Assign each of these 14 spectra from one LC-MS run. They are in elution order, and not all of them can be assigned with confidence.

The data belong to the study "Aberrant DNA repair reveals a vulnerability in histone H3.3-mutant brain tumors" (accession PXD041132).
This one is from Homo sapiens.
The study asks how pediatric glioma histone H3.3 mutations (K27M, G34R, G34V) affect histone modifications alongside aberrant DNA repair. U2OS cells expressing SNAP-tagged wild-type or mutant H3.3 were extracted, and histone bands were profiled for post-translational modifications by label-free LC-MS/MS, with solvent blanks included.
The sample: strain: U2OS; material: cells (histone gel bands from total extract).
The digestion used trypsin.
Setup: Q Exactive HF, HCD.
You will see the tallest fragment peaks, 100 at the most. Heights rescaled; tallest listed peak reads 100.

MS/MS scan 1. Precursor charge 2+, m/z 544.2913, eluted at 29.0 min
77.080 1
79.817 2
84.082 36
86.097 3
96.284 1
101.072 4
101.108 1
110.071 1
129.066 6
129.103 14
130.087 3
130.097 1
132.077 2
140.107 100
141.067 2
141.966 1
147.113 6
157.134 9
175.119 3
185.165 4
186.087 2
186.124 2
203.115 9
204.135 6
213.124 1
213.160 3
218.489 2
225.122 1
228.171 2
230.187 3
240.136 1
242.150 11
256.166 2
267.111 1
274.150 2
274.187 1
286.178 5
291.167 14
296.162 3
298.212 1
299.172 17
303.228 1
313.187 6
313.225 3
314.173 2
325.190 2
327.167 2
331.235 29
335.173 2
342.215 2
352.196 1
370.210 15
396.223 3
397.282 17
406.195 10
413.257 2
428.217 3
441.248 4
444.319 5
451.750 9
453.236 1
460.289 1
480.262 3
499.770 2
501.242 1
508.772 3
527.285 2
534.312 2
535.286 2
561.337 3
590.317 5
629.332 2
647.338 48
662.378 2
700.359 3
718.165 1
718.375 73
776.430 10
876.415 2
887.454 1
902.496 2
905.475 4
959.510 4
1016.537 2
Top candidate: AGGK[Propionyl]AGK[Propionyl]DSGK (fairly high)
Fragment matches: y7 (718.375); y6 (647.338); imm K-NH3 (84.082); int GGK[Propionyl] (299.172); b4 (370.210); y3 (291.167); y1-H2O (129.103); y4 (406.195); y8++ (451.750); y1 (147.113); int GK[Propionyl]A (313.187); b2 (129.066); y2 (204.135); y5 (590.317); y9 (959.510); b5 (441.248); a2 (101.072); y7-H2O (700.359); y9++ (480.262); y1-NH3 (130.087); y10++ (508.772); int AGK[Propionyl]D (428.217); b3 (186.087); y8 (902.496); y6-H2O (629.332); a4 (342.215); parent-H2O++ (535.286); y10 (1016.537); y2-H2O (186.124); y10-H2O++ (499.770); imm K (101.108); b4-H2O (352.196)

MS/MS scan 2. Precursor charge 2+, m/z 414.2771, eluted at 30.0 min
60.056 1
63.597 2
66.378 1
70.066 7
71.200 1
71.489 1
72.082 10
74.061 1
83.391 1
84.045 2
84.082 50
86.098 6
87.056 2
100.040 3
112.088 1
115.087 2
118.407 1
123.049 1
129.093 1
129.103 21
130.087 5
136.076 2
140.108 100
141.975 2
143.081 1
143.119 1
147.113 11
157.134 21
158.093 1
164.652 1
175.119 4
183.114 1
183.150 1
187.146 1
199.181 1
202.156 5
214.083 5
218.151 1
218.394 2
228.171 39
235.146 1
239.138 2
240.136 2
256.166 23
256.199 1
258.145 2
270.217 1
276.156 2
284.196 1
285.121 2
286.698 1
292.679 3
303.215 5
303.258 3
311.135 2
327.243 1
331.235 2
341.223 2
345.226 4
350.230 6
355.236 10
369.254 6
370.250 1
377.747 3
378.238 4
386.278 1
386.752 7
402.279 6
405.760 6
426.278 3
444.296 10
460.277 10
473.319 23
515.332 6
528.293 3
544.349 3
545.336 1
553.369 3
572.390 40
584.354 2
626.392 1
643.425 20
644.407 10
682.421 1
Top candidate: K[Propionyl]AVAVRK (fairly high)
Fragment matches: imm K-NH3 (84.082); y5 (572.390); a2 (228.171); y4 (473.319); b2 (256.166); a1 (157.134); y1-H2O (129.103); y6 (643.425); y1 (147.113); b3 (355.236); imm V (72.082); parent-NH3++ (405.760); y3 (402.279); y1-NH3 (130.087); y2 (303.215); b4 (426.278); b2-NH3 (239.138); b6++ (341.223); y5++ (286.698); y6-NH3 (626.392); imm R-NH3 (112.088); a3 (327.243)

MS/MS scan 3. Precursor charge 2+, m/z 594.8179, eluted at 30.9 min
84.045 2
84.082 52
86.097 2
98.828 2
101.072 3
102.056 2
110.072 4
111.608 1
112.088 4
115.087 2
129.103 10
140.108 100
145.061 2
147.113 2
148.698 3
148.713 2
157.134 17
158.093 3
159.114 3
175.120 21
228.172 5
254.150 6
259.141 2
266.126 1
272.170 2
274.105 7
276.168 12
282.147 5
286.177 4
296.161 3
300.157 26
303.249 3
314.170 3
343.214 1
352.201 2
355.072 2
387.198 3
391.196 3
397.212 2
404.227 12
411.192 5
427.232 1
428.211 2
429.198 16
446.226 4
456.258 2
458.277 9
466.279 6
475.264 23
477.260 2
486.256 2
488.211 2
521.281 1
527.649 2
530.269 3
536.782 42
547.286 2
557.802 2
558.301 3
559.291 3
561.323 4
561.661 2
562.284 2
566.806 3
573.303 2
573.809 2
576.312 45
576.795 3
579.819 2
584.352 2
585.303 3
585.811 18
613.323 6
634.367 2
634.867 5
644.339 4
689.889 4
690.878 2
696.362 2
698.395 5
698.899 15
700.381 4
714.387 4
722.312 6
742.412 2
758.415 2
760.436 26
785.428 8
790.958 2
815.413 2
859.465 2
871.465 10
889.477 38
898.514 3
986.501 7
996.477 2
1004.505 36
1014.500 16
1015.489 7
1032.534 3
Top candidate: K[Propionyl]DEK[Propionyl]TAQTR (fairly high)
Fragment matches: y5 (576.312); y7 (889.477); y8 (1004.505); b2 (300.157); y6 (760.436); y4 (475.264); y1 (175.120); parent-H2O++ (585.811); a1 (157.134); b3 (429.198); y2 (276.168); y3 (404.227); y7-H2O (871.465); y8-H2O (986.501); b4 (613.323); b2-H2O (282.147); b3-H2O (411.192); int K[Propionyl]T (286.177); imm R-NH3 (112.088); y5-H2O (558.301); int EK[Propionyl]-H2O (296.161); y3-NH3 (387.198); y1-NH3 (158.093); int EK[Propionyl] (314.170); y5-NH3 (559.291); imm Q (101.072); imm E (102.056); imm E-H2O (84.045); b5-H2O (696.362); y2-NH3 (259.141); int EK[Propionyl]TA (486.256)

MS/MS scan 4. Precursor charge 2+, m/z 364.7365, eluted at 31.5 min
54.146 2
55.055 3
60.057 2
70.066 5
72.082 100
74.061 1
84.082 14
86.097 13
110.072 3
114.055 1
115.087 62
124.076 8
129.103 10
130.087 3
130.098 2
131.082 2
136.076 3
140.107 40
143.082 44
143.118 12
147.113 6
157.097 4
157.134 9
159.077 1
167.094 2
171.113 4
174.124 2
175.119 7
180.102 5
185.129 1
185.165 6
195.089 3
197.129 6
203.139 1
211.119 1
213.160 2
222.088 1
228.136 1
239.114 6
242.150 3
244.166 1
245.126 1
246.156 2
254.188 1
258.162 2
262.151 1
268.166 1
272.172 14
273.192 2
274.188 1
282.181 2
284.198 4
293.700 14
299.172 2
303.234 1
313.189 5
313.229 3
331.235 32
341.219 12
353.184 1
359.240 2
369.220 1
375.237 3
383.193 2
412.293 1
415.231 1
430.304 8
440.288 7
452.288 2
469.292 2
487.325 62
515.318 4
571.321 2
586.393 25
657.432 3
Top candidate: AAVGVK[Propionyl]K (fairly high)
Fragment matches: imm V (72.082); a2 (115.087); y4 (487.325); b2 (143.082); y2 (331.235); y5 (586.393); imm K-NH3 (84.082); y5++ (293.700); int GVK[Propionyl] (341.219); int AV-CO (143.118); y1-H2O (129.103); y3 (430.304); int VGVK[Propionyl] (440.288); y1 (147.113); int AV (171.113); int VG (157.097); int VK[Propionyl] (284.198); y1-NH3 (130.087); b3 (242.150); y6 (657.432); b4 (299.172); y4++ (244.166); y3-H2O (412.293); int AVG (228.136)

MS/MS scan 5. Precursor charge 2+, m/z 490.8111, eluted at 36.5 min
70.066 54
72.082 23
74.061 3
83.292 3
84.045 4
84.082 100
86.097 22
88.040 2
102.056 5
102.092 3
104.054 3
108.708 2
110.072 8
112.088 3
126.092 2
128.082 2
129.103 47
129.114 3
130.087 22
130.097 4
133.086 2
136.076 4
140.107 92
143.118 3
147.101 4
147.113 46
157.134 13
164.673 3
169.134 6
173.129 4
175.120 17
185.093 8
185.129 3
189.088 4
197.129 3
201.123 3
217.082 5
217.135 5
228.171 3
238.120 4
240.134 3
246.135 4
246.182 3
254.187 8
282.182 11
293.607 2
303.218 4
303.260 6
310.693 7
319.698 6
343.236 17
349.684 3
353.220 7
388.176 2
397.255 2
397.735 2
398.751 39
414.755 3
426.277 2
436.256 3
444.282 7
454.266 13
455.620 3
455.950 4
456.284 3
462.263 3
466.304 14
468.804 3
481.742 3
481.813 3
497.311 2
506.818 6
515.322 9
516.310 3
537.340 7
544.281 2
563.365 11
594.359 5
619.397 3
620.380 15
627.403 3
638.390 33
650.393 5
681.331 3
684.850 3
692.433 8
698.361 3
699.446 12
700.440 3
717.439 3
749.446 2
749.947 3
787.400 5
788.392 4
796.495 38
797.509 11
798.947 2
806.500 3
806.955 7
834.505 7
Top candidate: [Propionyl]-KPK[Propionyl]ATPVK (medium); or K[Propionyl]PK[Propionyl]ATPVK (very low)
Fragment matches for the leading candidate: imm K-NH3 (84.082); imm P (70.066); y1-H2O (129.103); y1 (147.113); y7++ (398.751); y7 (796.495); b5 (638.390); imm V (72.082); y1-NH3 (130.087); y3 (343.236); b5-H2O (620.380); b3 (466.304); int PK[Propionyl]AT (454.266); a1 (157.134); y6 (699.446); b2 (282.182); y5 (515.322); a2 (254.187); b5-H2O++ (310.693); int PK[Propionyl]A (353.220); b7 (834.505); y4 (444.282); b4 (537.340); int PV-CO (169.134); b5++ (319.698); int PK[Propionyl]ATPV (650.393); y2 (246.182); imm T (74.061); int PV (197.129); y2-H2O (228.171); b1 (185.129); b6-H2O (717.439); y5-H2O (497.311); y4-H2O (426.277)

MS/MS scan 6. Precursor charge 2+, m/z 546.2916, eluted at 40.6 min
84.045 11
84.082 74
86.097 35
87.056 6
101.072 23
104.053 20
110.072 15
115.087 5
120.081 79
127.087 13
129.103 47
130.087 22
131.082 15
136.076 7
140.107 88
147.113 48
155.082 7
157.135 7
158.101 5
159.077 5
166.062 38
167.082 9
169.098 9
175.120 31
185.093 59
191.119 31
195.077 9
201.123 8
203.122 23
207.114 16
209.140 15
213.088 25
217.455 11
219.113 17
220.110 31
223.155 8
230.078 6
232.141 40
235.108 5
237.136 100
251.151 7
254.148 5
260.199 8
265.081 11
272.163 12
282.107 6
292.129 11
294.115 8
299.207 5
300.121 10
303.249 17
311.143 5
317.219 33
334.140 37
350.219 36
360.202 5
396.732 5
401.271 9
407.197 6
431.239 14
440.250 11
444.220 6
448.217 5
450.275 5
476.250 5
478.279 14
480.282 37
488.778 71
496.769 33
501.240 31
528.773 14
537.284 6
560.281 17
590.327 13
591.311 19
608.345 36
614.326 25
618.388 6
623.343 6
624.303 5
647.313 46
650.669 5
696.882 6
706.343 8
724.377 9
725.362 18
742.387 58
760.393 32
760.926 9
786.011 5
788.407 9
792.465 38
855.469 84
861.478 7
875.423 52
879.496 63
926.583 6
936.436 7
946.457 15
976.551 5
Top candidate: DPSK[Propionyl]QYGLK (fairly high)
Fragment matches: imm K-NH3 (84.082); y8++ (488.778); y7 (879.496); a2 (185.093); y1 (147.113); y1-H2O (129.103); y6 (792.465); y4 (480.282); y5 (608.345); imm L/I (86.097); y3 (317.219); b2 (213.088); imm Q (101.072); y1-NH3 (130.087); y5-NH3 (591.311); imm Q-NH3 (84.045); y7++ (440.250); b3 (300.121); b2-H2O (195.077); y2 (260.199); imm Y (136.076); y7-H2O (861.478); parent-H2O++ (537.284); b3-H2O (282.107); int K[Propionyl]QY (476.250); y8 (976.551); y6++ (396.732); y3-H2O (299.207)

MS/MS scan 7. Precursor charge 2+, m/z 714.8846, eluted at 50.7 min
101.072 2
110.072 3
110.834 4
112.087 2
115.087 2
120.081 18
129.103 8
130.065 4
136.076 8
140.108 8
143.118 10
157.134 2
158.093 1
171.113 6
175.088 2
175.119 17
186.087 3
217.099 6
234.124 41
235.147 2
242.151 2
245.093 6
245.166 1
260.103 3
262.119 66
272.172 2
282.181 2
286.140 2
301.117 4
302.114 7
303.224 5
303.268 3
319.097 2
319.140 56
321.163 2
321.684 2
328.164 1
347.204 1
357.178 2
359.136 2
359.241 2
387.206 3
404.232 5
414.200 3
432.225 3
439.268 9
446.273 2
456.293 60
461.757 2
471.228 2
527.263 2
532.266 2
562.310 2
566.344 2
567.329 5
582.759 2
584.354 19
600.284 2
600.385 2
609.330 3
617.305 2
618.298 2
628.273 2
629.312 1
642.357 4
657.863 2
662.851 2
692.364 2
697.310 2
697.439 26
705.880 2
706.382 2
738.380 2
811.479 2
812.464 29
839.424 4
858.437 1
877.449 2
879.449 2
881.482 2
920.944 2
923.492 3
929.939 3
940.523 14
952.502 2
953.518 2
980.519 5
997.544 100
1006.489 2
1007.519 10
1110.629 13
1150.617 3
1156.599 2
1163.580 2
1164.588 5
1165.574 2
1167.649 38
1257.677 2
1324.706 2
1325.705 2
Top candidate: NFGIGQDIQPK[Propionyl]R (fairly high)
Fragment matches: y8 (997.544); b2 (262.119); y3 (456.293); b3 (319.140); a2 (234.124); y10 (1167.649); y6 (812.464); y5 (697.439); y4 (584.354); imm F (120.081); y1 (175.119); y7 (940.523); y9 (1110.629); int GI-CO (143.118); y3-NH3 (439.268); b3-NH3 (302.114); b2-NH3 (245.093); int GI (171.113); a4 (404.232); y8-NH3 (980.519); y4-NH3 (567.329); int GQD (301.117); y10-NH3 (1150.617); y7-NH3 (923.492); b4 (432.225); int IGQD (414.200); int GQ (186.087); b6-NH3 (600.284); y4-H2O (566.344); parent-H2O++ isotope (706.382); parent-H2O++ (705.880); imm Q (101.072); int PK[Propionyl] (282.181); int QDI (357.178); y7-H2O++ (461.757); y11++ (657.863); imm R-NH3 (112.087); y2 (359.241); b6 (617.305); int IQ (242.151); y1-NH3 (158.093)

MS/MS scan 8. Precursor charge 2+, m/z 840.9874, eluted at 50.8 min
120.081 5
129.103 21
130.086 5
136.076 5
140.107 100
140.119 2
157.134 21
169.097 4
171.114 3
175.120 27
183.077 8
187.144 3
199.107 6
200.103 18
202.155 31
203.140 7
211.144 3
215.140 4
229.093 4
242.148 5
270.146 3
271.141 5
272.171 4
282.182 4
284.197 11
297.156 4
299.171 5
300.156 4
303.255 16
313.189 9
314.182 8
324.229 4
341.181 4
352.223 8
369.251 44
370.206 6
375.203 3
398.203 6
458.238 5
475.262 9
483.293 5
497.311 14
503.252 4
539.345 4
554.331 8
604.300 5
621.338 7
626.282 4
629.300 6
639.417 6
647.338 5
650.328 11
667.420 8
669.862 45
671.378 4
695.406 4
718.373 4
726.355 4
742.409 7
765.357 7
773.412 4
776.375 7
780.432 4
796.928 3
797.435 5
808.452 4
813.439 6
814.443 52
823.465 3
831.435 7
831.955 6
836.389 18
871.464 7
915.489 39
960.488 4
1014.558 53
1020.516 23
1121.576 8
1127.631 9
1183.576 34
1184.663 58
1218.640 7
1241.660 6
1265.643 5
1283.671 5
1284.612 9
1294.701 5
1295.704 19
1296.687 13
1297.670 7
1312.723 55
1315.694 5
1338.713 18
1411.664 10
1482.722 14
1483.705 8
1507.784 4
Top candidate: K[Propionyl]K[Propionyl]QGIVTPIEAQTR (fairly high)
Fragment matches: y11 (1184.663); y12 (1312.723); y9 (1014.558); y7 (814.443); b2 (369.251); y8 (915.489); y1 (175.120); a1 (157.134); y12-NH3 (1295.704); b3 (497.311); y4 (475.262); y10 (1127.631); b4 (554.331); b2-NH3 (352.223); b5 (667.420); a5 (639.417); int K[Propionyl]QG (370.206); y12-H2O (1294.701); y5 (604.300); int QGI (299.171); int K[Propionyl]QGI (483.293); y4-NH3 (458.238); b9++ (539.345)

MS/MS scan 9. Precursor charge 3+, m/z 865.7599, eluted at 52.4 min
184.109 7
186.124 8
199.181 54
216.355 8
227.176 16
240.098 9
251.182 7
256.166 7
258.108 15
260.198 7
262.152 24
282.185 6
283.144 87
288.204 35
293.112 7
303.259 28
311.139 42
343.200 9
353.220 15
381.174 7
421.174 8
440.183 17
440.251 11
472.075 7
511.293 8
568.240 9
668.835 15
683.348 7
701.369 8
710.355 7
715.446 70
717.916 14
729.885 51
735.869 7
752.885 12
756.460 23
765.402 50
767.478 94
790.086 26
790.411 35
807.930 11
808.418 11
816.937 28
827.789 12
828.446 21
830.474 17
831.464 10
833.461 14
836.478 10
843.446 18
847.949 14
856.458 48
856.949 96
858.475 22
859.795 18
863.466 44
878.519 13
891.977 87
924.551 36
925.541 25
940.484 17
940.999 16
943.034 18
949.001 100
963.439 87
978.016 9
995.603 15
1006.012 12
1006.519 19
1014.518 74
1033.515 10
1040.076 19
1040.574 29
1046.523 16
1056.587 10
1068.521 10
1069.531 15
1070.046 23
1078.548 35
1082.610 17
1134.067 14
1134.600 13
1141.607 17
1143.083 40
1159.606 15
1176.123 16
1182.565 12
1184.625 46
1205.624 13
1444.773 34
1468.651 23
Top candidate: FYEQMNGPVAGASRQEN[Deamidated]GASVILR (high)
Fragment matches: y19++ (949.001); a2 (283.144); y18++ (891.977); y20++ (1014.518); y7 (715.446); y14++ (729.885); y15++ (765.402); y17++ (863.466); b2 (311.139); y2 (288.204); y21++ (1078.548); y20-NH3++ isotope (1006.519); b3 (440.183); y8 (830.474); y19-NH3++ (940.484); y22-H2O++ (1134.067); y20-NH3++ (1006.012); b4 (568.240); int YEQ (421.174)

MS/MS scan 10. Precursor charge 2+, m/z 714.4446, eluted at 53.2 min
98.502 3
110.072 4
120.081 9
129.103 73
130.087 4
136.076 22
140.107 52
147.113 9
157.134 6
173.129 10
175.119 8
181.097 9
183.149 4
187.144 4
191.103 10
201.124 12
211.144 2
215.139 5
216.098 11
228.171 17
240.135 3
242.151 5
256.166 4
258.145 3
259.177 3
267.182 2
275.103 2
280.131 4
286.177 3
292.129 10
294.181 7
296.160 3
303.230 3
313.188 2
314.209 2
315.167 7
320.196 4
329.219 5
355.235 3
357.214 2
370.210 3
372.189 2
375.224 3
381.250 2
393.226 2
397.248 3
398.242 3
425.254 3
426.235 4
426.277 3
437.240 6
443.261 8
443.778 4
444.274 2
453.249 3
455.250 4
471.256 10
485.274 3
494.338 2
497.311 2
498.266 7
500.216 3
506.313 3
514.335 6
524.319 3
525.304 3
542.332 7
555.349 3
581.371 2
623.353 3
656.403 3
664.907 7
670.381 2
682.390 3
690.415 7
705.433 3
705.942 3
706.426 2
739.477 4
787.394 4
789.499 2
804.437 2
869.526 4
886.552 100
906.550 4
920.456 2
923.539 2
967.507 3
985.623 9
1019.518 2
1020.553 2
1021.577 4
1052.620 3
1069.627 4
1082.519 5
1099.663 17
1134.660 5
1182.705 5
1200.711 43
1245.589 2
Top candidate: VKTNVPVK[Propionyl]LFAR (fairly high)
Fragment matches: y7 (886.552); y10 (1200.711); y9 (1099.663); b2 (228.171); y8 (985.623); imm F (120.081); b4 (443.261); y1 (175.119); int TNV (315.167); b5 (542.332); y11++ (664.907); a5 (514.335); b3 (329.219); y7++ (443.778); b4-NH3 (426.235); b6++ (320.196); y7-NH3 (869.526); b5-NH3 (525.304); y4 (506.313); b5-H2O (524.319); parent-H2O++ (705.433); b4-H2O (425.254); int PVK[Propionyl] (381.250); y6 (789.499); y3 (393.226); b2-NH3 (211.144); int PVK[Propionyl]L (494.338)

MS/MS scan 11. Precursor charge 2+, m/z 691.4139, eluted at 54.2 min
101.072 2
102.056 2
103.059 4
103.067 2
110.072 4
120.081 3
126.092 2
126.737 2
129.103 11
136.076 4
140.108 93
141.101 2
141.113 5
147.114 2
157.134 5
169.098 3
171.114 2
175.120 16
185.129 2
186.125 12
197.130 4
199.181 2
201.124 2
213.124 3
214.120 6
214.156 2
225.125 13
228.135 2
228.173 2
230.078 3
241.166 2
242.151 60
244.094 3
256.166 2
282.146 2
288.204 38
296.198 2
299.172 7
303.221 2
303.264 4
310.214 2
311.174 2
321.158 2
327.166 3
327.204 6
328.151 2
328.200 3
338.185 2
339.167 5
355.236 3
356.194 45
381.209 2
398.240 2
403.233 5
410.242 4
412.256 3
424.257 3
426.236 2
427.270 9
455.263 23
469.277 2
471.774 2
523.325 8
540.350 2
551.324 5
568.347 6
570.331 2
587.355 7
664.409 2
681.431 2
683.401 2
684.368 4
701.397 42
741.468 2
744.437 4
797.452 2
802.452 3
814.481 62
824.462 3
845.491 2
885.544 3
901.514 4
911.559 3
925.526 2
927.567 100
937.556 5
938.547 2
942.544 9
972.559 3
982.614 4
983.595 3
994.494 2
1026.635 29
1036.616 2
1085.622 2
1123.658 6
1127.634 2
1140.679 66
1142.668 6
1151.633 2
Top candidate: GK[Propionyl]NVLINK[Propionyl]DIR (fairly high)
Fragment matches: y7 (927.567); y9 (1140.679); y6 (814.481); b2 (242.151); b3 (356.194); y5 (701.397); y2 (288.204); y8 (1026.635); b4 (455.263); y1 (175.120); b2-NH3 (225.125); int NV-CO (186.125); a4 (427.270); int K[Propionyl]N (299.172); y4 (587.355); b5 (568.347); y9-NH3 (1123.658); int NV (214.120); int NVL (327.204); b3-NH3 (339.167); y3 (403.233); b5-NH3 (551.324); y5-NH3 (684.368); a3 (328.200); int INK[Propionyl] (412.256); b7++ (398.240); a5 (540.350); y4-NH3 (570.331); int IN (228.135); b3-H2O (338.185); b6-NH3 (664.409); y6-NH3 (797.452); b6 (681.431); a2 (214.156)

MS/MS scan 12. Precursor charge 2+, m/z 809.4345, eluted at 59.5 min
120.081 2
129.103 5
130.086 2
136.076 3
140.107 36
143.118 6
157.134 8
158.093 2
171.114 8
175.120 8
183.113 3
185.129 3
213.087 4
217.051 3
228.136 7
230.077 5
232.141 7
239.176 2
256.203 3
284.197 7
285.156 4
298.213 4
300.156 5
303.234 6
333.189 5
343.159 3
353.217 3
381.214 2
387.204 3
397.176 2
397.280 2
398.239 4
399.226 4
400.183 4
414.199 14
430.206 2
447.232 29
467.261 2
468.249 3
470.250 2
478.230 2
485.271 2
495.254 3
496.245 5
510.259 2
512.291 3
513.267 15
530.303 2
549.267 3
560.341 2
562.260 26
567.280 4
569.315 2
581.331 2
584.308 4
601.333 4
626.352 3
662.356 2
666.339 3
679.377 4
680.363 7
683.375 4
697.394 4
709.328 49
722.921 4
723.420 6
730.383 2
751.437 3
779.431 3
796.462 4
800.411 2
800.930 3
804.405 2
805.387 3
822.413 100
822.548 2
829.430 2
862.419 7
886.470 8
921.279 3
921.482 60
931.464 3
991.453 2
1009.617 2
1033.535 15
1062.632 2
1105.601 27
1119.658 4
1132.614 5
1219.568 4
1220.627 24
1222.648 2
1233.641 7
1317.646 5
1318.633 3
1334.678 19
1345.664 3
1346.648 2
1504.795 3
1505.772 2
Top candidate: LGLNDK[Propionyl]VLFDNTGR (fairly high)
Fragment matches: y7 (822.413); y8 (921.482); y6 (709.328); y4 (447.232); y9 (1105.601); y5 (562.260); y10 (1220.627); y11 (1334.678); b5 (513.267); int NDK[Propionyl] (414.199); y1 (175.120); b2 (171.114); b6-NH3 (680.363); y2 (232.141); b3 (284.197); int LN (228.136); a2 (143.118); b5-NH3 (496.245); y11-NH3 (1317.646); int ND (230.077); int DK[Propionyl] (300.156); y3 (333.189); int DK[Propionyl]V (399.226); int GLN (285.156); b6 (697.394); b4 (398.239); int GLND (400.183); b7 (796.462); b6-H2O (679.377); b5-H2O (495.254); parent-NH3++ (800.930); y7-NH3 (805.387); b7-NH3 (779.431); y13 (1504.795); a3 (256.203); y1-NH3 (158.093); b4-NH3 (381.214); imm F (120.081); a5 (485.271); y4-NH3 (430.206); y7-H2O (804.405); int K[Propionyl]VL (397.280)

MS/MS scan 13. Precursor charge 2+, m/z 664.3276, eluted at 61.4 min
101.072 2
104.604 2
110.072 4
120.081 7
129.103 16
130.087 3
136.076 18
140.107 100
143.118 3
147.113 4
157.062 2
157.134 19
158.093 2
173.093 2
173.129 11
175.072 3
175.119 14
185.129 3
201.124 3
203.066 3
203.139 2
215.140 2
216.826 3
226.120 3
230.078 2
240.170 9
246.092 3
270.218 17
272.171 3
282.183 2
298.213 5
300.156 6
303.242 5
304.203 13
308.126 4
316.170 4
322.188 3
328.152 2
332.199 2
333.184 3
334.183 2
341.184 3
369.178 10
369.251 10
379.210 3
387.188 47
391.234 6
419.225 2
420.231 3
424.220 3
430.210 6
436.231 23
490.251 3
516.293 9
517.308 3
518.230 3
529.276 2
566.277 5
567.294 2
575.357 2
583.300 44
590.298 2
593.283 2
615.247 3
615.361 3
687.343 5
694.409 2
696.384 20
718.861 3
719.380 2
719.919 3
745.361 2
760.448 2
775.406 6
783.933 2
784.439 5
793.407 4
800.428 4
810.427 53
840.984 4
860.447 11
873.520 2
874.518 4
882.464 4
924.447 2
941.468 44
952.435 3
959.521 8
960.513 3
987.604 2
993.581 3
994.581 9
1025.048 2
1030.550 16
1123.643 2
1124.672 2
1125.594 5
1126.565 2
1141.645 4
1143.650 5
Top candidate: SDK[Propionyl]MNIFGGFR (fairly high)
Fragment matches: y7 (810.427); b3 (387.188); y8 (941.468); y5 (583.300); y4 (436.231); y6 (696.384); y1 (175.119); b3-H2O (369.178); imm F (120.081); int K[Propionyl]MN (430.210); y9 (1125.594); y5-NH3 (566.277); b5-NH3++ (308.126); y7-NH3 (793.407); y3 (379.210); b4 (518.230); b5-NH3 (615.247); y2 (322.188); a2 (175.072); b2 (203.066); y1-NH3 (158.093); y8-NH3 (924.447); b6 (745.361)

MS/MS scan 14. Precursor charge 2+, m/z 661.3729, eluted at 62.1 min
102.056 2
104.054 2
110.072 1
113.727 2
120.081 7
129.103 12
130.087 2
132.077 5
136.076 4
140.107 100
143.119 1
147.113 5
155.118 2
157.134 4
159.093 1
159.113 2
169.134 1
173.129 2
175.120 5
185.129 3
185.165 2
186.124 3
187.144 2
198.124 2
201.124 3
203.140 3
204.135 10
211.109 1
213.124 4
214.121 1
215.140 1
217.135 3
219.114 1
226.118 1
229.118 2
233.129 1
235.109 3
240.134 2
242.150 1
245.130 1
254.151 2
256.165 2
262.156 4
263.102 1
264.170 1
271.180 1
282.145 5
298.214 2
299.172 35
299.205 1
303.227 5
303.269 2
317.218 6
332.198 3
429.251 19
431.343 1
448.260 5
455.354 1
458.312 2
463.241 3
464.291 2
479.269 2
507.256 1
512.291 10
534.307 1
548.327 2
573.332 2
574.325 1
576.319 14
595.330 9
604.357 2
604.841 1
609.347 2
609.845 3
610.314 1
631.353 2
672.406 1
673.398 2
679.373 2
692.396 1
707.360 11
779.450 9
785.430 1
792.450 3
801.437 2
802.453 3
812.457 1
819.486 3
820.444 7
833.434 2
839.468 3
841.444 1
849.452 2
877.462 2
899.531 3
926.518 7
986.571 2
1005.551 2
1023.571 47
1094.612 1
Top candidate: NK[Propionyl]PFK[Propionyl]FMLGK (fairly high)
Fragment matches: y8 (1023.571); b2 (299.172); int K[Propionyl]PF (429.251); int PFK[Propionyl]F (576.319); y1-H2O (129.103); int PFK[Propionyl]FM (707.360); y8++ (512.291); y2 (204.135); y5 (595.330); y6 (779.450); imm F (120.081); y7 (926.518); int PFK[Propionyl]FML (820.444); y3 (317.218); y1 (147.113); y4 (448.260); b2-NH3 (282.145); int K[Propionyl]FM (463.241); y2-H2O (186.124); y1-NH3 (130.087); int FK[Propionyl]F (479.269); imm M (104.054); a2 (271.180)